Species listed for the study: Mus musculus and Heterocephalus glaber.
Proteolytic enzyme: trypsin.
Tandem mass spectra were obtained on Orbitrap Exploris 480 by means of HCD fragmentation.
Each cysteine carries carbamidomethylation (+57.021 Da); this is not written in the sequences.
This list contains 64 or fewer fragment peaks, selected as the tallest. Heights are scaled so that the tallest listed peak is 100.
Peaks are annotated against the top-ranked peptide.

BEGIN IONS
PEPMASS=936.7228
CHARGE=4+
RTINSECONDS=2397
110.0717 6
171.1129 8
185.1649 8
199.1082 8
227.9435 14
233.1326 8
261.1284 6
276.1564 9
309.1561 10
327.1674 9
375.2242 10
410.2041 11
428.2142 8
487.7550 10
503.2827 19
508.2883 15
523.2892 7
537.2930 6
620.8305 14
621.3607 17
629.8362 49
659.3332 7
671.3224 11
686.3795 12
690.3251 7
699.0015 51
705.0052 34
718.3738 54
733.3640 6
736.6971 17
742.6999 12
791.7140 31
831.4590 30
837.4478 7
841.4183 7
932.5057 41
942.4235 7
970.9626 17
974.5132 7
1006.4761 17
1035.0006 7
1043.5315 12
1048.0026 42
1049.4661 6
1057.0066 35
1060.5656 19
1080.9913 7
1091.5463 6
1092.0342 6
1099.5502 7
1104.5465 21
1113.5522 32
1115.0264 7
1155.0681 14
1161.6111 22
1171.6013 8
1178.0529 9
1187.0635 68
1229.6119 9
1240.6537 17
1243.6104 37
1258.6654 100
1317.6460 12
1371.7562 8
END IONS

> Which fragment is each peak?
y(2) +EK (276.16), y(3) +V (375.22), y(5) +GA (503.28), y(7) +SQ (718.37), y(8) +I (831.46), y(9) +T (932.51), y(10) +Q (1060.57), y(11) +T (1161.61), y(12) +P (1258.67), y(12)++ (629.84), y(13) +L (1371.76), y(13)++ (686.38), b(5) (508.29), b(8) +ISE (837.45), b(9) +H (974.51), b(9)++ (487.76), b(10)++ +V (537.29), b(12) +ED (1317.65), b(12)++ (659.33), b(16)++ (841.42), b(19)++ +SGD (970.96), b(20)++ +A (1006.48), b(20)+++ (671.32), b(21)++ +T (1057.01), b(21)+++ (705.01), b(22)++ +L (1113.55), b(22)+++ (742.70), b(23)++ +M[Oxidation] (1187.06), b(23)+++ (791.71), b(24)++ +L (1243.61), y(10)-NH3 (1043.53), y(12)-H2O (1240.65), y(12)-H2O++ (620.83), y(21)-H2O++ (1091.55), y(21)-NH3++ (1092.03), b(21)-H2O++ (1048.00), b(22)-H2O++ (1104.55), b(23)-H2O++ (1178.05), a(2) (185.16), internal AV (171.11), internal PT (199.11), internal LM[Oxidation]-CO (233.13), internal LM[Oxidation] (261.13), internal PTQ-H2O (309.16), internal PTQ (327.17), internal PTQT (428.21), Imm-H (110.07)

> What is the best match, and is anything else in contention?
  VISHAISEHVEDAGVHSGDATLM[Oxidation]LPTQTISQGAVEK, 99%

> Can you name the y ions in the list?
y2, y3, y5, y7, y8, y9, y10, y11, y12 and y13.

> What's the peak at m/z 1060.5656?
mz=1060.5656; ion=y(10); description=the last 10 residues (QTISQGAVEK), charge 1+